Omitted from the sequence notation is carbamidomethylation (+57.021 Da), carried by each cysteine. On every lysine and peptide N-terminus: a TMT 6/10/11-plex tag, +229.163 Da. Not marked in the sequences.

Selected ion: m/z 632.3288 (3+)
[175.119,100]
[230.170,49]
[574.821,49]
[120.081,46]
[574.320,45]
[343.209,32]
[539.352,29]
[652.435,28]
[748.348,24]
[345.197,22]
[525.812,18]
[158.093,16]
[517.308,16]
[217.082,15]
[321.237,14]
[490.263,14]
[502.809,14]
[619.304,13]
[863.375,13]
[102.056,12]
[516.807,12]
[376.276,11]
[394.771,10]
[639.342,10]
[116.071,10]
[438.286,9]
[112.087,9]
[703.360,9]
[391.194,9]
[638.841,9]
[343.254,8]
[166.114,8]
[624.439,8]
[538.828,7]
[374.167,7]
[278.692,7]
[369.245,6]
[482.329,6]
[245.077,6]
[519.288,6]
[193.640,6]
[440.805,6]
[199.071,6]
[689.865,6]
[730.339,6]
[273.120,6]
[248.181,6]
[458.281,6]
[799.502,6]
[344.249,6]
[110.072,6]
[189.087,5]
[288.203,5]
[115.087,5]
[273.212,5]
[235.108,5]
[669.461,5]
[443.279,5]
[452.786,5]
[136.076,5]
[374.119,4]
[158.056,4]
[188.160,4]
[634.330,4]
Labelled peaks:
175.119,y1 +R
391.194,y3 +TD
490.263,y4 +V
619.304,y5 +E
748.348,y6 +E
863.375,y7 +N[Deamidated]
193.640,b1(2+) +R
278.692,b3(2+) +IG
669.461,b4 +I
516.807,b7(2+) +FSE
574.320,b8(2+) +N[Deamidated]
638.841,b9(2+) +E
703.360,b10(2+) +E
158.093,y1-NH3
273.120,y2-NH3
374.167,y3-NH3
730.339,y6-H2O
482.329,b2-NH3
539.352,b3-NH3
652.435,b4-NH3
799.502,b5-NH3
443.279,b6-H2O(2+)
189.087,int SE-CO
199.071,int SE-H2O
217.082,int SE
235.108,int FS
245.077,int EN[Deamidated]
374.119,int EN[Deamidated]E
102.056,Imm-E
112.087,Imm-R-NH3
120.081,Imm-F
230.170,whole tag
574.821,b8(2+) iso1
639.342,b9(2+) iso1
Rank 1: RIGIFSEN[Deamidated]EEVTDR [almost certain, 99%]
PTMs: deamidation on N8
Elemental formula: C78[13C]4H132N21[15N]O29
Calculated mass: 1893.9635 Da
Precursor error: +0.6 ppm
Matched intensity: 69%
Bonds covered: 9 of 13
Protein's organism: Mus musculus
Order taken from the database: I2-G3, F5-E7, T12-D13

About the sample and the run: Biological source: Mus musculus. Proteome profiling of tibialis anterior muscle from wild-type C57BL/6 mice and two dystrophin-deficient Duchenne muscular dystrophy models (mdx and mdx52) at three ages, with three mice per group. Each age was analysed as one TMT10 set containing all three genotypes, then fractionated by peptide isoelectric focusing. Conditions of this sample: strain: C57BL/6 background; material: tibialis anterior muscle; health: mixed: healthy and Duchenne muscular dystrophy models; time: 16 weeks of age; multiplexed genotypes: wild type, mdx, mdx52 (3 mice each); fraction: IEF fraction 28. Enzyme used for proteolysis: trypsin. The measurements used Q Exactive as the mass spectrometer and HCD for fragmentation.